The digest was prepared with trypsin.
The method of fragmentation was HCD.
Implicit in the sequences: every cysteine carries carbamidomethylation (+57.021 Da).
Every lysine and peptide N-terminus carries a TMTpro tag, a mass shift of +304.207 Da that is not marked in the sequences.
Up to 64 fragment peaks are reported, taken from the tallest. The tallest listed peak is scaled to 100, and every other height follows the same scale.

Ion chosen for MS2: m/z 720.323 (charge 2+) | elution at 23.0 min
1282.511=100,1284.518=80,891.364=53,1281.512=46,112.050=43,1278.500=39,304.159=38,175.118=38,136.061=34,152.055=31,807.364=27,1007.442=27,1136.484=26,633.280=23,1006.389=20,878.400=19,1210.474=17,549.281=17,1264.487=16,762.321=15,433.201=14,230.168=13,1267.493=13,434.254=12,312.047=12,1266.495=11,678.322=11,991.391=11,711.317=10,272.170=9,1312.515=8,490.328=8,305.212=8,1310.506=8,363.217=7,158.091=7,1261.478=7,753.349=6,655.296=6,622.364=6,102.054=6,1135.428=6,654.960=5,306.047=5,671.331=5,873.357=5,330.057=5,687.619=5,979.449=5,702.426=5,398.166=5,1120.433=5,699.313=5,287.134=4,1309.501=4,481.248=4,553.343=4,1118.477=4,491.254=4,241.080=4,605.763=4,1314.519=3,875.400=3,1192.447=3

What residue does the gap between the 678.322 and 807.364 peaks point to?
Gap of 129.042 observed, consistent with residue mass 129.043 for glutamate (E).

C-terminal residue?
Residue: arginine (R).

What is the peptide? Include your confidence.
EDEEAEEER [99%]

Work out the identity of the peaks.
102.054 immonium E, 158.091 y1-NH3, 175.118 y1, 287.134 y2-NH3, 304.159 y2, 305.212 cleaved tag, 433.201 y3, 434.254 b1, 549.281 b2, 633.280 y5, 678.322 b3, 711.317 prec-H2O^2, 762.321 y6, 807.364 b4, 873.357 y7-H2O, 878.400 b5, 891.364 y7, 979.449 a6, 1006.389 y8, 1007.442 b6, 1118.477 b7-H2O, 1136.484 b7

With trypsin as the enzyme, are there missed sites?
Count: 0.